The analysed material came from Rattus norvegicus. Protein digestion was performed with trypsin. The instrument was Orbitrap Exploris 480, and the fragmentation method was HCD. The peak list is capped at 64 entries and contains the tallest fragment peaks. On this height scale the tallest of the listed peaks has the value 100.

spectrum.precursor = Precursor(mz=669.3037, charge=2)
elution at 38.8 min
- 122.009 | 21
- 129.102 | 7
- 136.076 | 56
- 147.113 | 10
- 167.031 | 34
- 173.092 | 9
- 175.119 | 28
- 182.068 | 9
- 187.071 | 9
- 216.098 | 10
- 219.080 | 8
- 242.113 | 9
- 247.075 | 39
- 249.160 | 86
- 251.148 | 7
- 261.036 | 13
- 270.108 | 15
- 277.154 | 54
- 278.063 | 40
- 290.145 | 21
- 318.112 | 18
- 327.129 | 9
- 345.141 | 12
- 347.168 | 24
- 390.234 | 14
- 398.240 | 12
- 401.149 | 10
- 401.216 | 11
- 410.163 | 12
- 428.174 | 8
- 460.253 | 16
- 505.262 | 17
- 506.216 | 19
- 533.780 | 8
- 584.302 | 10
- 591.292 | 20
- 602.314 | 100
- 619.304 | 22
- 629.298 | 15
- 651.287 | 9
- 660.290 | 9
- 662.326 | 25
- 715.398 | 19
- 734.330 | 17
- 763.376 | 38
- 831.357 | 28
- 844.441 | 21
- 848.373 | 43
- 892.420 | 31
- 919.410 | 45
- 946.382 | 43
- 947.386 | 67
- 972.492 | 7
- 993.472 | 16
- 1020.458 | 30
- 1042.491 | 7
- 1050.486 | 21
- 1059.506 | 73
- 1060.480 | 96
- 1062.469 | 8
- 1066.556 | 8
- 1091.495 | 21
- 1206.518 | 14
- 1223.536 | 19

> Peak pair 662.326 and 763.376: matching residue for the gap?
Observed 101.050, residue mass 101.048, matched to threonine (T).

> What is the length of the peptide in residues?
13 residues in total.

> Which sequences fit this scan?
EGTGTETAMIGDR - 99%

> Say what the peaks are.
175.119 -> y1 | 187.071 -> b2 | 270.108 -> b3-H2O | 290.145 -> y2 | 327.129 -> b4-H2O | 345.141 -> b4 | 347.168 -> y3 | 428.174 -> b5-H2O | 460.253 -> y4 | 591.292 -> y5 | 662.326 -> y6 | 763.376 -> y7 | 892.420 -> y8 | 993.472 -> y9 | 1050.486 -> y10